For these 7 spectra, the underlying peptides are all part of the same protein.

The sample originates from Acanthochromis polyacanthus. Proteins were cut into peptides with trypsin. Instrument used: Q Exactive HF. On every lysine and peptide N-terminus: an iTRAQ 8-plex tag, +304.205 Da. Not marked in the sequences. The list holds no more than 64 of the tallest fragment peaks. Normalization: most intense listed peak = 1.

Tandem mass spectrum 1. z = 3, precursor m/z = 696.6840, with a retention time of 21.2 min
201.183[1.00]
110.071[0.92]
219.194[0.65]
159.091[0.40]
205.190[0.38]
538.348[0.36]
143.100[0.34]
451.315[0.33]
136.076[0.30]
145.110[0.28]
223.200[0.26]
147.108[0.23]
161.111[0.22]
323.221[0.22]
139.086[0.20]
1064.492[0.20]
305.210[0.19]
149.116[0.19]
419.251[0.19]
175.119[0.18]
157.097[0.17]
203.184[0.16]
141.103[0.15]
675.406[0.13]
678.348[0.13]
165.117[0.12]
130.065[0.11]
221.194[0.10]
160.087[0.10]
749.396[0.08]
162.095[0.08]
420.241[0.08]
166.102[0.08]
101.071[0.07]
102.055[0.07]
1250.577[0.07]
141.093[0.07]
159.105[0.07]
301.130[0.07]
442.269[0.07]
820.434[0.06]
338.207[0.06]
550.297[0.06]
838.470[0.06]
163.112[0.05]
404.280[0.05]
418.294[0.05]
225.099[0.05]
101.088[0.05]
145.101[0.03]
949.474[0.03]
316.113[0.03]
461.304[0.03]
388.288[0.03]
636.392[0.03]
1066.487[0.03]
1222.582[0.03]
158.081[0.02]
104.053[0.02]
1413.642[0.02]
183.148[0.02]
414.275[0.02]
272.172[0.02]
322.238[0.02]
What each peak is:
* 101.07 = immonium Q
* 102.06 = immonium E
* 104.05 = immonium M
* 110.07 = immonium H
* 136.08 = immonium Y
* 159.09 = immonium W
* 305.21 = cleaved tag
* 316.11 = AED internal
* 338.21 = y(3)^2
* 419.25 = b(1)
* 451.32 = y(1)
* 538.35 = y(2)
* 550.30 = b(2)
* 675.41 = y(3)
* 678.35 = b(3)
* 749.40 = b(4)
* 820.43 = b(5)
* 838.47 = y(4)
* 949.47 = b(6)
* 1064.49 = b(7)
* 1222.58 = a(8)
* 1250.58 = b(8)
* 1413.64 = b(9)
Suggested sequence: NMQAAEDWYHSK [99%]

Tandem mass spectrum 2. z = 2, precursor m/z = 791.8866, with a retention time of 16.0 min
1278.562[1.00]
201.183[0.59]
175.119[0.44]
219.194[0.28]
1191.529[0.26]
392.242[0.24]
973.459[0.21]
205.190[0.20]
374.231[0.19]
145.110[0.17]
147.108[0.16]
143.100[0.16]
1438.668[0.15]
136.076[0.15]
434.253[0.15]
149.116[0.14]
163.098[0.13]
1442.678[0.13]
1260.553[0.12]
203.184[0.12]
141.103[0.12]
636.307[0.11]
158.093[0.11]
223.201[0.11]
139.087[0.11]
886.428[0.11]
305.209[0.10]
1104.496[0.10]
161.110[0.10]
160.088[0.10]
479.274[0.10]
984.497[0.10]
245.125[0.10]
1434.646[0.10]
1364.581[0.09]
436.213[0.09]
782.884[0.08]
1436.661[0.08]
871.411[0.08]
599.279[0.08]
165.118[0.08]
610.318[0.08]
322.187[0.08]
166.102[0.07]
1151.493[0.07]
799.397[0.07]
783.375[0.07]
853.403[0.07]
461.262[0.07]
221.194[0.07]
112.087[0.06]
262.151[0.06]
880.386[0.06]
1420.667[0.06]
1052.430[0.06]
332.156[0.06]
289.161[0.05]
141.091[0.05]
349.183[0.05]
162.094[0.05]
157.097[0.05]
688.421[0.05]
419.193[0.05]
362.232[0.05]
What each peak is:
* 112.09 = immonium R-NH3
* 136.08 = immonium Y
* 158.09 = y(1)-NH3
* 175.12 = y(1)
* 245.13 = y(2)-NH3
* 262.15 = y(2)
* 332.16 = y(3)-NH3
* 349.18 = y(3)
* 392.24 = b(1)
* 419.19 = y(4)-NH3
* 436.21 = y(4)
* 461.26 = b(2)-H2O
* 479.27 = b(2)
* 599.28 = y(5)
* 610.32 = b(3)
* 782.88 = prec-H2O^2
* 783.38 = prec-NH3^2
* 799.40 = y(7)
* 853.40 = b(6)-H2O
* 871.41 = b(6)
* 886.43 = y(8)
* 973.46 = y(9)
* 984.50 = b(7)
* 1104.50 = y(10)
* 1191.53 = y(11)
Suggested sequence: SSMSSSLYSSSR [99%]

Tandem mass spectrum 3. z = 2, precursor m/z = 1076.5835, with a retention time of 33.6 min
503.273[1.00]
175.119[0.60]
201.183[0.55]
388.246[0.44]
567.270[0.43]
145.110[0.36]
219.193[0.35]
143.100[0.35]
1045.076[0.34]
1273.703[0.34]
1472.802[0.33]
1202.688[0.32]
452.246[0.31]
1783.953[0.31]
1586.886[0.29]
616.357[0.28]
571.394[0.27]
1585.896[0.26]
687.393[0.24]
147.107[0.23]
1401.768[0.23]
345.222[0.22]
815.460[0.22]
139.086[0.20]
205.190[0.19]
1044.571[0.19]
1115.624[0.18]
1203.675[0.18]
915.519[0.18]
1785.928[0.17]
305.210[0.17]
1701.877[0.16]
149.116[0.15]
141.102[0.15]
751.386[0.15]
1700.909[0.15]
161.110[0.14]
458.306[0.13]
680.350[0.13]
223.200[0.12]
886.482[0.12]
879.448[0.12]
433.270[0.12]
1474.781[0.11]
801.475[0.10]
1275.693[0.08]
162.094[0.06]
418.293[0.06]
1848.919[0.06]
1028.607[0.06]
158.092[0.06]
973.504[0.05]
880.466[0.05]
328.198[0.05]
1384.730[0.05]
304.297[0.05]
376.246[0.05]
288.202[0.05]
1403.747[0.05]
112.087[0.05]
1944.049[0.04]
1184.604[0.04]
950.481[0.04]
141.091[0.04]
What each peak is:
* 112.09 = immonium R-NH3
* 158.09 = y(1)-NH3
* 175.12 = y(1)
* 288.20 = y(2)
* 305.21 = cleaved tag
* 328.20 = y(3)-NH3
* 345.22 = y(3)
* 452.25 = b(1)
* 458.31 = y(4)
* 503.27 = b(2)-CH4SO
* 567.27 = b(2)
* 571.39 = y(5)
* 616.36 = b(3)-CH4SO
* 680.35 = b(3)
* 687.39 = b(4)-CH4SO
* 751.39 = b(4)
* 801.48 = y(7)
* 879.45 = b(5)
* 915.52 = y(8)
* 950.48 = b(6)
* 1028.61 = y(9)
* 1115.62 = y(10)
* 1202.69 = y(11)
* 1273.70 = y(12)
* 1384.73 = y(13)-NH3
* 1401.77 = y(13)
* 1472.80 = y(14)
* 1585.90 = y(15)
* 1700.91 = y(16)
Suggested sequence: M[Oxidation]DLAQASSLNTELLGLR [99%]

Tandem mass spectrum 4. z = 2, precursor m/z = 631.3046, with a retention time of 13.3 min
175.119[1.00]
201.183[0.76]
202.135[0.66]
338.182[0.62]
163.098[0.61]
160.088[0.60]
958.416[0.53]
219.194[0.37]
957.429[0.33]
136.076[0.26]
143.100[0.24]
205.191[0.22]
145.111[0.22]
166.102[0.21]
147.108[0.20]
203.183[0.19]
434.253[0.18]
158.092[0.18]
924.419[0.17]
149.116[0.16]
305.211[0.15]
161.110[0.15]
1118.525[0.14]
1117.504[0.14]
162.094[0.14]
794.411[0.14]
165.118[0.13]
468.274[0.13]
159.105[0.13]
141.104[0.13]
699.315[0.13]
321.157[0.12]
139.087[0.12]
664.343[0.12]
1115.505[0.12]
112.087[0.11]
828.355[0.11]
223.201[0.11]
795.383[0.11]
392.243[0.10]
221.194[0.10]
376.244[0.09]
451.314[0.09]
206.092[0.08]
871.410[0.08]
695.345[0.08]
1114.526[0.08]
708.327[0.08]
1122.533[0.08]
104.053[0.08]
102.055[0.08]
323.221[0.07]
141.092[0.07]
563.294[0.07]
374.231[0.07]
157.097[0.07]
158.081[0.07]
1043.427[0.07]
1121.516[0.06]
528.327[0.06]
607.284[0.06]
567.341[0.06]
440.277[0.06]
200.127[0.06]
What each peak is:
* 102.06 = immonium E
* 104.05 = immonium M
* 112.09 = immonium R-NH3
* 136.08 = immonium Y
* 158.09 = y(1)-NH3
* 175.12 = y(1)
* 305.21 = cleaved tag
* 321.16 = y(2)-NH3
* 338.18 = y(2)
* 434.25 = b(1)
* 563.29 = b(2)
* 664.34 = b(3)
* 699.32 = y(5)
* 795.38 = b(4)
* 828.36 = y(6)
* 924.42 = b(5)
Suggested sequence: EETMEYR [99%]

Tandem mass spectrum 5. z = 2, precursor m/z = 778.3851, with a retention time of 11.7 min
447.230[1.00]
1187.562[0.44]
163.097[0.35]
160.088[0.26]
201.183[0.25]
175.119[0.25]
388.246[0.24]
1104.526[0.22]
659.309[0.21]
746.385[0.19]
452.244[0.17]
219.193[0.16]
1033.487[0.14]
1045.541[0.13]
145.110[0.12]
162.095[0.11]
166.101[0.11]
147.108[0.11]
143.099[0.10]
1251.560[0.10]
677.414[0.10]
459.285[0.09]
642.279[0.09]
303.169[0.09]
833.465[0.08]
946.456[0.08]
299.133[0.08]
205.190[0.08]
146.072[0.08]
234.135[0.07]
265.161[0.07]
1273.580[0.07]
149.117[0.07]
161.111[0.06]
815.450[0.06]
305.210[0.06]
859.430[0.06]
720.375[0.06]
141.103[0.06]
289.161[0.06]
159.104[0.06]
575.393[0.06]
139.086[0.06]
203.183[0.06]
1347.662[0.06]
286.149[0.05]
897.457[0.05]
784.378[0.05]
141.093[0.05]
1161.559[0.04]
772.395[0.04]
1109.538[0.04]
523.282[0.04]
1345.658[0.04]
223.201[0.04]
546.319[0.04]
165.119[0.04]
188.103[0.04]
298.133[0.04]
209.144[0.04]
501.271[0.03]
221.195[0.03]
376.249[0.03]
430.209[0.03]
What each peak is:
* 175.12 = y(1)
* 286.15 = y(2)-NH3
* 305.21 = cleaved tag
* 430.21 = y(8)^2
* 447.23 = y(4)
* 452.24 = b(1)
* 459.29 = b(2)-CH4SO
* 523.28 = b(2)
* 546.32 = b(3)-CH4SO
* 642.28 = y(6)-NH3
* 659.31 = y(6)
* 746.39 = prec-CH4SO^2
* 772.40 = y(7)
* 784.38 = b(5)
* 833.47 = b(6)-CH4SO
* 859.43 = y(8)
* 897.46 = b(6)
* 946.46 = y(9)
* 1033.49 = y(10)
* 1045.54 = b(8)-CH4SO
* 1104.53 = y(11)
* 1109.54 = b(8)
Suggested sequence: M[Oxidation]ASSSLPDGSQR [99%]

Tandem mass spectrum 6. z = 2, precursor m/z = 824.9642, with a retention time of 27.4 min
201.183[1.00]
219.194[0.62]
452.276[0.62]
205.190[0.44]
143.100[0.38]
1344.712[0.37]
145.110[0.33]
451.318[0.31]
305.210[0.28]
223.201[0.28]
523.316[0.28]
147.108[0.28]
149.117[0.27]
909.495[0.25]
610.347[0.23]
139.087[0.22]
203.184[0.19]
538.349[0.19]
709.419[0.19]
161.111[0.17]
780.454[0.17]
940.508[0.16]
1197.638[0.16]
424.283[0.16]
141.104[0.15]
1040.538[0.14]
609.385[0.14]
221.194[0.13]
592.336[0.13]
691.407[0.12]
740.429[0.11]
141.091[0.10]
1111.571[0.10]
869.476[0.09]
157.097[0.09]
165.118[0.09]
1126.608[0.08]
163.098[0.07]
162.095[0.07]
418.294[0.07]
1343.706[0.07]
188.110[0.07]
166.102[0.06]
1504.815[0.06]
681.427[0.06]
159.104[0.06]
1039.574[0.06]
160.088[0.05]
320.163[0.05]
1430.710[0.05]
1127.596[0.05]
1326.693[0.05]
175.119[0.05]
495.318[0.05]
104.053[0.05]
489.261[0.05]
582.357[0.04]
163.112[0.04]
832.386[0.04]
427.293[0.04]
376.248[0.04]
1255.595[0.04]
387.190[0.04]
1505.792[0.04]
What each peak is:
* 104.05 = immonium M
* 305.21 = cleaved tag
* 387.19 = SVAE internal
* 424.28 = a(1)
* 451.32 = y(1)
* 452.28 = b(1)
* 495.32 = a(2)
* 523.32 = b(2)
* 538.35 = y(2)
* 582.36 = a(3)
* 592.34 = b(3)-H2O
* 609.39 = y(3)
* 610.35 = b(3)
* 681.43 = a(4)
* 691.41 = b(4)-H2O
* 709.42 = b(4)
* 740.43 = y(4)
* 780.45 = b(5)
* 869.48 = y(5)
* 909.50 = b(6)
* 940.51 = y(6)
* 1039.57 = y(7)
* 1040.54 = b(7)
* 1111.57 = b(8)
* 1126.61 = y(8)
* 1197.64 = y(9)
Suggested sequence: FASVAEMASK [99%]

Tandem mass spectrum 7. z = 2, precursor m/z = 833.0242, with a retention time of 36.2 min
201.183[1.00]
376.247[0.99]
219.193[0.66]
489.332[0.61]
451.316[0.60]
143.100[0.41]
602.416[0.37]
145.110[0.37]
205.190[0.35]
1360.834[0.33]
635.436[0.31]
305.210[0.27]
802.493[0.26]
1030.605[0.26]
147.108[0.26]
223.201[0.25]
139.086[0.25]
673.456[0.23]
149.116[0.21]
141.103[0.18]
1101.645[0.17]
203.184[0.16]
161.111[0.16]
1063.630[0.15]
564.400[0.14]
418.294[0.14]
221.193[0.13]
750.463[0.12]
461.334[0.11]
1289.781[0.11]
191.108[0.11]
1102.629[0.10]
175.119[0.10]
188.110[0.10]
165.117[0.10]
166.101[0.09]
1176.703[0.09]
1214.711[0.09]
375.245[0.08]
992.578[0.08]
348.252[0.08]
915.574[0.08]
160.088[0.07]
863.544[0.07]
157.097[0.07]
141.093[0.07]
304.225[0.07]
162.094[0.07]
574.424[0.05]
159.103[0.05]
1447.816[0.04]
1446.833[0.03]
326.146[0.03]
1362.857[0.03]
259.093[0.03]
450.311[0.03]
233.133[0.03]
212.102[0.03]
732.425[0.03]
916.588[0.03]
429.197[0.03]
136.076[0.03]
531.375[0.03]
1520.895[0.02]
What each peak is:
* 305.21 = cleaved tag
* 348.25 = a(1)
* 376.25 = b(1)
* 429.20 = AELD internal
* 451.32 = y(1)
* 461.33 = a(2)
* 489.33 = b(2)
* 564.40 = y(2)
* 574.42 = a(3)
* 602.42 = b(3)
* 635.44 = y(3)
* 673.46 = b(4)
* 750.46 = y(4)
* 802.49 = b(5)
* 863.54 = y(5)
* 915.57 = b(6)
* 992.58 = y(6)
* 1030.61 = b(7)
* 1063.63 = y(7)
* 1101.65 = b(8)
* 1176.70 = y(8)
* 1214.71 = b(9)
* 1289.78 = y(9)
Suggested sequence: ALLAELDALK [99%]

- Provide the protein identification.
  Neuronal intermediate filament family member 2 (A0A3Q1G6P4).

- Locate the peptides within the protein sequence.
  SSMSSSLYSSSR (25-36), MASSSLPDGSQR (47-58), MDLAQASSLNTELLGLR (59-75), ALLAELDALK (105-114), NMQAAEDWYHSK (260-271), FASVAEMASK (272-281), EETMEYR (291-297).

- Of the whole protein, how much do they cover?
  20%, that is 80 of 397 residues.